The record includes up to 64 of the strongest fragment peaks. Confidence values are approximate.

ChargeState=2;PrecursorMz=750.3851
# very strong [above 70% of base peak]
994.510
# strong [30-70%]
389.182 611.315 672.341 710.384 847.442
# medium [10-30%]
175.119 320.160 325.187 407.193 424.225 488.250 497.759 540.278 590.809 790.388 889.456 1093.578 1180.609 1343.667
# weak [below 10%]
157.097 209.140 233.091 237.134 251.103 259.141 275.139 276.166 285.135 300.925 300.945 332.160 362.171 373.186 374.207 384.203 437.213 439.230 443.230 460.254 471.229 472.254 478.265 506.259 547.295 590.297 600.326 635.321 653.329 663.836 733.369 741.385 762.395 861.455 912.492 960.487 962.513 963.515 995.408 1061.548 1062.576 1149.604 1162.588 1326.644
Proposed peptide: GVYSVFHVATYTR, high, 99%
Modifications: none
Chemical formula: C70H102N18O19
Monoisotopic mass: 1498.7569 Da
Explained intensity: 85%
Backbone bonds with an ion: 11 of 12
Measured neutral mass: 1498.756 Da
Cleavage: one end was not made by the enzyme
Peaks accounted for: 157.097 is b2, 175.119 is y1, 209.140 is HV-CO internal, 233.091 is YS-H2O internal, 237.134 is HV internal, 251.103 is YS internal, 259.141 is y2-NH3, 276.166 is y2, 285.135 is FH internal, 320.160 is b3, 384.203 is VFH internal, 389.182 is b4-H2O, 407.193 is b4, 424.225 is y7^2, 439.230 is y3, 478.265 is a5, 488.250 is b5-H2O, 497.759 is y8^2, 506.259 is b5, 540.278 is y4, 547.295 is y9^2, 590.809 is y10^2, 611.315 is y5, 635.321 is b6-H2O, 653.329 is b6, 672.341 is y11^2, 710.384 is y6, 741.385 is precursor-H2O^2, 762.395 is a7, 790.388 is b7, 847.442 is y7, 889.456 is b8, 960.487 is b9, 994.510 is y8, 1061.548 is b10, 1093.578 is y9, 1180.609 is y10, 1326.644 is y11-NH3, 1343.667 is y11

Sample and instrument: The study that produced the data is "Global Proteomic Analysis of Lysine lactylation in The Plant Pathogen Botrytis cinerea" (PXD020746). Mycelia grown in YEPD, lysed in urea buffer, TCA/acetone precipitated, trypsin digested, high-pH reverse-phase fractionated, anti-lactyllysine immunoaffinity enriched; nanoLC C18 reversed-phase, Q Exactive Orbitrap data-dependent MS/MS. Sample details: organism: Botrytis cinerea; strain: B05.10; material: mycelium; genotype: wild type; medium: YEPD; extract: anti-lactyllysine enriched tryptic peptides. Proteins were digested with trypsin. Fragment spectra were generated by HCD and measured on Q Exactive HF.